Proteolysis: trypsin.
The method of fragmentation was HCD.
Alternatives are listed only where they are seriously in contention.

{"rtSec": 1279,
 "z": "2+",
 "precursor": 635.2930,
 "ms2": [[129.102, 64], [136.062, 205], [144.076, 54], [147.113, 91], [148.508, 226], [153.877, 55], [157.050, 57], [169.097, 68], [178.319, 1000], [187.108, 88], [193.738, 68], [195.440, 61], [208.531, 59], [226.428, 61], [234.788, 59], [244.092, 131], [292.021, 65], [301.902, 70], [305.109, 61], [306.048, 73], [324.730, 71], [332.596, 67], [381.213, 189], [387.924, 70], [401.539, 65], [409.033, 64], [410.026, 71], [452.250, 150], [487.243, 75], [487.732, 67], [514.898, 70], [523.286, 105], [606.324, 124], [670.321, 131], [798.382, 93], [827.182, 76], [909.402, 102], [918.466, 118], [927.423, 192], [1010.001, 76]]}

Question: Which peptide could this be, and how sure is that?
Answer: VDQEQM(+15.99)AASFK (99%)

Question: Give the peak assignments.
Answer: 147.113 -> y(1); 381.213 -> y(3); 452.250 -> y(4); 523.286 -> y(5); 670.321 -> y(6); 798.382 -> y(7); 927.423 -> y(8); 129.102 -> y(1)-H2O; 606.324 -> y(6)-CH4SO; 187.108 -> a(2)